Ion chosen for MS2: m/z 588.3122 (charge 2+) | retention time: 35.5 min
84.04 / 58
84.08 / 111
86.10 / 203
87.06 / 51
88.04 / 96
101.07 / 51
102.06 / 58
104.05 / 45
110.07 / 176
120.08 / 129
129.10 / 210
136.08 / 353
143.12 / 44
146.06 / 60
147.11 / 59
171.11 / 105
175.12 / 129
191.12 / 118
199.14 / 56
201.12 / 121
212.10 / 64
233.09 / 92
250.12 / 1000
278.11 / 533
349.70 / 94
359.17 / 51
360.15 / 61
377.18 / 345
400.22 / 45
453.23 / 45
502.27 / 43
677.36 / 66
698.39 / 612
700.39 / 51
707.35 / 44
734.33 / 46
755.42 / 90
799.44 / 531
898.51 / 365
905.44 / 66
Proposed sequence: NYVTPVNRNV (0.90)
PTMs: none | Formula: C51H82N16O16 | Share of listed intensity explained: 65% | Bonds covered: 4 of 9 | Protein: Growth factor receptor-bound protein 2 (GRB2, P62993) | Taxon: Homo sapiens | Residues the ladder does not order: N1-Y2, P5-V6, N7-V10
Assignments:
87.06,a1+
136.08,imm(Y)
201.12,int VT
250.12,a2+
278.11,b2+
349.70,y6++
359.17,b3-H2O+
360.15,b3-NH3+
377.18,b3+
400.22,y7++
502.27,y4+
698.39,y6+
799.44,y7+
898.51,y8+

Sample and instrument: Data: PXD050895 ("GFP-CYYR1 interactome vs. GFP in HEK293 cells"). This sample is of Homo sapiens origin. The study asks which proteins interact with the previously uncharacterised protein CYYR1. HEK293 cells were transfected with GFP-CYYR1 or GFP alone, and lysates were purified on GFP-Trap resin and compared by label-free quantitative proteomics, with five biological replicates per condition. The digestion used trypsin. MS/MS on Q Exactive HF-X, fragmentation by HCD.